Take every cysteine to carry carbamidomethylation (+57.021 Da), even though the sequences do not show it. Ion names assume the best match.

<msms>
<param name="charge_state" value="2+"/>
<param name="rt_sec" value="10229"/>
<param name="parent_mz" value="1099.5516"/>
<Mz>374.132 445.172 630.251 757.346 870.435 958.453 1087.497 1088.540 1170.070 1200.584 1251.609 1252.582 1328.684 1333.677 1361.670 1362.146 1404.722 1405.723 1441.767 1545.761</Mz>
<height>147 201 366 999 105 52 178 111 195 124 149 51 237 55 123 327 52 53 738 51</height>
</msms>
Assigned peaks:
y8 757.346
y9 870.435
b8 958.453
b9 1087.497
b10 1200.584
b11 1328.684
b12 1441.767
Putative peptide: Q[-17.0265]IRDEAYVEIKLPGADQAAQ
How sure: speculative
Other possibilities: none

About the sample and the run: Sample: Pseudomonas putida KT2440. The sample: strain: PaW85 (KT2440 isogenic); material: whole cells; genotype: wild type; medium: M9 glucose + casamino acids; time: mid-log phase. The protease used was trypsin. Measurements were performed with LTQ Orbitrap XL as the instrument.